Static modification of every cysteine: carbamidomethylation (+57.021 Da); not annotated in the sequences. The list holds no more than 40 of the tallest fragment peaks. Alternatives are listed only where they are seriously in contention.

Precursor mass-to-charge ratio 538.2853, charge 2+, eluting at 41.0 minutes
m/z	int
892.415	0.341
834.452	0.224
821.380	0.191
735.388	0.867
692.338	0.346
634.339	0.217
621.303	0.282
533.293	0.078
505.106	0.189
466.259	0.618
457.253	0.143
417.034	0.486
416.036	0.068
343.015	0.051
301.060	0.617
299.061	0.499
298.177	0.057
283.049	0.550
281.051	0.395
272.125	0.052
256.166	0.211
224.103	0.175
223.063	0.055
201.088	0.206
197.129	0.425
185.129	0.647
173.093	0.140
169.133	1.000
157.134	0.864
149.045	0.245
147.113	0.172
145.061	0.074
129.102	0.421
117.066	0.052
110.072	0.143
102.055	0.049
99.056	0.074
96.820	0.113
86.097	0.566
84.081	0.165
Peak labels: y1 +K 147.11, y5 533.29, y6 +T 634.34, y7 +T 735.39, y8 +V 834.45, y9++ +P 466.26, b2 +GS 145.06, y1-H2O 129.10, y9-H2O++ 457.25, b3-H2O 224.10, a2 117.07, int(PVT) 298.18, K-NH3 immonium 84.08
Potential peptides:
* GSPVTTVDTAK (prob. 0.99)
Bonds covered: 6 of 10; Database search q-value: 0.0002; Species: Escherichia coli; Order not shown by the fragments: G1-S2, V7-A10
Further peaks fit a co-eluting peptide: ALAEAGCSAVK, 2+, precursor 538.77. Ions: b2 185.13, b3 256.17, y6 621.30, y7 692.34, y8 821.38, y9 892.42

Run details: Source organism: Escherichia coli. Sample conditions: strain: K-12; material: cell pellet; medium: M9 minimal medium with glucose. The proteins had been digested by trypsin. Tandem mass spectra were obtained on Q Exactive Plus by means of HCD fragmentation.